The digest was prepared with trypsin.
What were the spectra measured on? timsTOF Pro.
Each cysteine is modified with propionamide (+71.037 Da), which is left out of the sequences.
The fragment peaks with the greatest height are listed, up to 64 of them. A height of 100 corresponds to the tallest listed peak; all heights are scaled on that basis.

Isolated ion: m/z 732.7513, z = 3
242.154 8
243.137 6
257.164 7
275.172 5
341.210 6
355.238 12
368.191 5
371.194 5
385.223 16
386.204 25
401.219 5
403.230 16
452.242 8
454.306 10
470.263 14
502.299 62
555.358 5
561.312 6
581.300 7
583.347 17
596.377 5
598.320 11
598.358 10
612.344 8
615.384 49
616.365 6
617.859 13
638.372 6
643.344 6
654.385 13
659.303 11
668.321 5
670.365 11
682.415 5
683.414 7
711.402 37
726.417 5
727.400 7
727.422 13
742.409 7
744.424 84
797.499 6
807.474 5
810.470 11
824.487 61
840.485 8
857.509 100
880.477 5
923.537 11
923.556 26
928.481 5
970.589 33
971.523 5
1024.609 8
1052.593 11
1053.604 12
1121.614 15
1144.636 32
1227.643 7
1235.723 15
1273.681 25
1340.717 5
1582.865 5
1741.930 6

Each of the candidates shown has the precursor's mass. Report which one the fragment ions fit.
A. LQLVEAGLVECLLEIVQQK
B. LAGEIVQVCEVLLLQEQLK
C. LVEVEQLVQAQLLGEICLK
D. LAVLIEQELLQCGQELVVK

Option A: LQLVEAGLVECLLEIVQQK. Tally of matched b and y ions: 18 for A, 5 for B, 0 for C and 0 for D.

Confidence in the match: 99%
Peak labels:
857.509 → y7
744.424 → y6
502.299 → y4
824.487 → b8
615.384 → y5
711.402 → b7
970.589 → y8
1144.636 → y9
923.556 → b9
386.204 → y3-NH3
1273.681 → y10
583.347 → b5
385.223 → y3-H2O
403.230 → y3
470.263 → internal QLVE
654.385 → b6
355.238 → b3
1053.604 → b10 isotope
1052.593 → b10
598.358 → y5-NH3
454.306 → b4
242.154 → b2
840.485 → y7-NH3
1024.609 → a10
727.400 → y6-NH3
243.137 → y4-NH3++
401.219 → internal CLL
275.172 → y2
807.474 → b8-NH3
726.417 → y6-H2O
371.194 → internal EAGL